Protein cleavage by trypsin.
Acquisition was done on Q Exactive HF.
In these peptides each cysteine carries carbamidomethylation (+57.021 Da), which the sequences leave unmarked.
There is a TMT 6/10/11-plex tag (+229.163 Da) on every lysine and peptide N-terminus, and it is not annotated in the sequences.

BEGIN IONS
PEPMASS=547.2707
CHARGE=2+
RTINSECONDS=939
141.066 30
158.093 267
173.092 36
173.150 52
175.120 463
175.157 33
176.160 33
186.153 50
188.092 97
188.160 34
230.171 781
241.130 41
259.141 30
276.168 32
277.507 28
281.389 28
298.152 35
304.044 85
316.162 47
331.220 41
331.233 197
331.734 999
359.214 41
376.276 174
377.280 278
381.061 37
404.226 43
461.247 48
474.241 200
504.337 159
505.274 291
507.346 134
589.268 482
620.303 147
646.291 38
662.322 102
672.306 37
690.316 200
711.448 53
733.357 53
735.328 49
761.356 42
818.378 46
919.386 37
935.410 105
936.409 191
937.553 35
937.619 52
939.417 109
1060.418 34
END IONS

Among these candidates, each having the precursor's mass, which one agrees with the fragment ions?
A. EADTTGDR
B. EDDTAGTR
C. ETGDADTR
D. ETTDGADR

Answer: B, EDDTAGTR. For the b and y ions, the match counts are 3 for A, 12 for B, 5 for C and 4 for D.

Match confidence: 99%
Peak labels:
175.120: y1+
276.168: y2+
404.226: y4+
505.274: y5+
620.303: y6+
735.328: y7+
359.214: b1+
474.241: b2+
589.268: b3+
690.316: b4+
761.356: b5+
818.378: b6+
158.093: y1-NH3+
259.141: y2-NH3+
316.162: y3-NH3+
672.306: b4-H2O+
331.220: a1+
662.322: a4+
733.357: a5+
230.171: whole tag